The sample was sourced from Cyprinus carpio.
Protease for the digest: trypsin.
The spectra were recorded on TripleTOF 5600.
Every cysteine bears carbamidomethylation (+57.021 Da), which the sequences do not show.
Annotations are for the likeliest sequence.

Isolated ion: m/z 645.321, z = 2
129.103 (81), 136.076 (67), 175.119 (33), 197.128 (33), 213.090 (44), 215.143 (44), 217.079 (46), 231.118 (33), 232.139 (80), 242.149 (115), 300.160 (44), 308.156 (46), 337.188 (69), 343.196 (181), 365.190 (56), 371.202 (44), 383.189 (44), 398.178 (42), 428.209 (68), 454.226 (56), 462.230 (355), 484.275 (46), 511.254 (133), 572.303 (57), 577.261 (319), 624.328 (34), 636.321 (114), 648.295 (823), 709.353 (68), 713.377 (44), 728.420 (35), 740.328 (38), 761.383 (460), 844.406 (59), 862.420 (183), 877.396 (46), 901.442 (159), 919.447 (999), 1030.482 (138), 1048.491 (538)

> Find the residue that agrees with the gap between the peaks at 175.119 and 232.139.
Between the peaks lies a gap of 57.020, matching glycine (G), for which the residue mass is 57.021.

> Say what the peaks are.
175.12 y1+; 232.14 y2+; 462.23 y4+; 577.26 y5+; 648.30 y6+; 761.38 y7+; 862.42 y8+; 919.45 y9+; 1048.49 y10+; 242.15 b3+; 428.21 b5+; 713.38 b8+; 844.41 y8-H2O+; 901.44 y9-H2O+; 1030.48 y10-H2O+; 511.25 b6-H2O+; 624.33 b7-H2O+; 636.32 precursor-H2O++; 343.20 internal-GTLA

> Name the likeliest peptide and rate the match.
AGLEGTLADTEGR
Confidence in the match: confident

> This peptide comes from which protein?
Keratin 15 (LOC109051528, A0A8C2KGD9), residues 351 to 363 (other genes whose proteins hold it: 1).

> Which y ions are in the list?
y1, y2, y4, y5, y6, y7, y8, y9 and y10.